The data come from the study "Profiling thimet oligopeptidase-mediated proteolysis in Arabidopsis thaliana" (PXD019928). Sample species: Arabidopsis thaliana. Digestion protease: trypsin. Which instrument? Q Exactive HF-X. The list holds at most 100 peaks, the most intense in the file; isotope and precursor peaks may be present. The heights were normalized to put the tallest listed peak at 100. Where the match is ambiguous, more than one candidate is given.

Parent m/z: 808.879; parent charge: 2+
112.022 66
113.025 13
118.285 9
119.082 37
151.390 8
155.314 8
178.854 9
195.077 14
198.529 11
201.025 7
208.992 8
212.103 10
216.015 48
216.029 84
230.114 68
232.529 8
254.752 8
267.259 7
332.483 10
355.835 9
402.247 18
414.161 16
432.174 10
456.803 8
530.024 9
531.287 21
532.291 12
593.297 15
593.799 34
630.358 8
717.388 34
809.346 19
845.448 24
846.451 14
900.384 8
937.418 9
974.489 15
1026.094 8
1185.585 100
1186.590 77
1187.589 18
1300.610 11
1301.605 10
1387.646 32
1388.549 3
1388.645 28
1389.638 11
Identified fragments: 402.247 -> y3, 531.287 -> y4, 630.358 -> y5, 717.388 -> y6, 845.448 -> y7, 974.489 -> y8, 1185.585 -> y10, 593.297 -> y10++, 1300.610 -> y11, 1387.646 -> y12, 230.114 -> b2, 432.174 -> b4, 212.103 -> b2-H2O, 414.161 -> b4-H2O, 532.291 -> y4 13C, 846.451 -> y7 13C, 1186.590 -> y10 13C, 1187.589 -> y10 13C2, 1301.605 -> y11 13C, 1388.645 -> y12 13C, 1389.638 -> y12 13C2
Rank 1: TQSN(deam)PNEQSVELNR [99%]
Mods: deamidation on N4
Formula: C64H105N21O28
Calculated mass: 1615.7438 Da
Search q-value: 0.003
Source protein: Photosystem II reaction center protein L (psbL, P60129)
Protein positions: 2-15
Protein's organism: Arabidopsis thaliana
Precursor neutral mass: 1615.743 Da
Order taken from the database: T1-Q2, P5-N6, L12-R14